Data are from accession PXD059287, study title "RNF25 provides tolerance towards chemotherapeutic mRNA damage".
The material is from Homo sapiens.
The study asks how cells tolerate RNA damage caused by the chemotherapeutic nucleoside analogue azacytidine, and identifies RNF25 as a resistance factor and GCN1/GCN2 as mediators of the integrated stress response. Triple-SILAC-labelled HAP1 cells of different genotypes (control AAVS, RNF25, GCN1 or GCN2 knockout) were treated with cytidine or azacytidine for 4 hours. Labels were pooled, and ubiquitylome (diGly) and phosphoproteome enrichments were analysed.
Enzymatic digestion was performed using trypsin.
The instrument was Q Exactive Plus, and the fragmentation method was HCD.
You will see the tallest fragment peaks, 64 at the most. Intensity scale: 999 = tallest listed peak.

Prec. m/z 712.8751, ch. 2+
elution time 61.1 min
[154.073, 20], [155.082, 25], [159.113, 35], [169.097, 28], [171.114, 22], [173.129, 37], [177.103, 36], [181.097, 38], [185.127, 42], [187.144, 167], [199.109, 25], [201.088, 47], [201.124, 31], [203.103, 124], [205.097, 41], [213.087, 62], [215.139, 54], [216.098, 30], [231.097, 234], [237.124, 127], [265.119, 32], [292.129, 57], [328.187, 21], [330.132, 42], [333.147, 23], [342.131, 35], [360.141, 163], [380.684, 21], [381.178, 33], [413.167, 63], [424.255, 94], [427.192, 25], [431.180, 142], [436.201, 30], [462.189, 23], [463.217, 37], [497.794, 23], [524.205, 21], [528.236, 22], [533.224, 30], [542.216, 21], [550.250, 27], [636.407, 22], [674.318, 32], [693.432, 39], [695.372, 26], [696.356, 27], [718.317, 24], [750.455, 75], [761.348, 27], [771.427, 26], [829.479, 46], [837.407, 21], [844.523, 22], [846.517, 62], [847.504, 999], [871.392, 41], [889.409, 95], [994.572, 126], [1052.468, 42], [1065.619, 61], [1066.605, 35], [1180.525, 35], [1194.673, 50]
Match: TEEAFPGGPLGALR[Label:13C(6)15N(4)]
Match confidence: confident
Competing matches: nothing close
Modified residues: a heavy SILAC label on R14; Molecular formula: C57[13C]6H99N13[15N]4O20; Theoretical neutral mass: 1423.7335 Da; Precursor mass error: +1.5 ppm; Cleavages seen: 8 of 13; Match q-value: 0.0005; From protein: Elongator complex protein 5 (ELP5, Q8TE02); Position in protein: 79-92; Organism: Homo sapiens; Precursor neutral mass: 1423.736 Da; Order not fixed by the main ion series: T1-E2, P9-L13
Interpreted peaks:
internal PG 155.08
internal LG 171.11
y1 185.13
internal EA 201.09
a2 203.10
b2-18 213.09
b2 231.10
internal EEA 330.13
b3-18 342.13
b3 360.14
b4-18 413.17
y9^2 424.26
b4 431.18
y10^2 497.79
y6 636.41
y7 693.43
y8 750.46
y9 847.50
y10 994.57
y11 1065.62
y12 1194.67